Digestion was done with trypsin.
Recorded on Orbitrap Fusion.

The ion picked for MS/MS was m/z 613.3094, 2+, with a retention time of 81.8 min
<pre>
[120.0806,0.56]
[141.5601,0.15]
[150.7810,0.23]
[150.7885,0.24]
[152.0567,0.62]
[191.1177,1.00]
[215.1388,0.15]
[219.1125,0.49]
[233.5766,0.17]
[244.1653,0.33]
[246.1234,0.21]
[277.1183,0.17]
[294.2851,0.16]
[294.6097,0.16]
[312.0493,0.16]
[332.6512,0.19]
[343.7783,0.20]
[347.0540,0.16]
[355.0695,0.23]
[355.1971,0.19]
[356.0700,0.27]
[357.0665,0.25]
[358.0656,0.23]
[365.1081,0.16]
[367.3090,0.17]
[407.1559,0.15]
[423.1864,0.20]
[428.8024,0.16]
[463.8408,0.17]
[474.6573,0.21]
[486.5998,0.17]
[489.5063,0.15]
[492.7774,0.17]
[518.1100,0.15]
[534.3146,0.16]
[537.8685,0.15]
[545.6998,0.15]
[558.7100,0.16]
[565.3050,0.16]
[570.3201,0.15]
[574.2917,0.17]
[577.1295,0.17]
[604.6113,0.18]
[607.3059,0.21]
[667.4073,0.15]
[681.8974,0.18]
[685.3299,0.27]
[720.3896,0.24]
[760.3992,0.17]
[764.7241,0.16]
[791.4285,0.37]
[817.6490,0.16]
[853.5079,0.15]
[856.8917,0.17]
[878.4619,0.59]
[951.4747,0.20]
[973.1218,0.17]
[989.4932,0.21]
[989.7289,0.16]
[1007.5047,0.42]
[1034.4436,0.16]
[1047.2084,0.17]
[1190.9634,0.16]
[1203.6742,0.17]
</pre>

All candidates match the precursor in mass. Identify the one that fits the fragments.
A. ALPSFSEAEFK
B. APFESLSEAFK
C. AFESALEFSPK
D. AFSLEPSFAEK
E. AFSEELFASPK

C, which is AFESALEFSPK. Matched ions (b and y): 0 for A, 0 for B, 7 for C, 2 for D and 4 for E.

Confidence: high
Explained peaks: 191.1177 = a2, 878.4619 = y8, 120.0806 = Imm-F, 219.1125 = b2, 1007.5047 = y9, 791.4285 = y7, 244.1653 = y2, 720.3896 = y6, 989.4932 = y9-H2O, 607.3059 = y5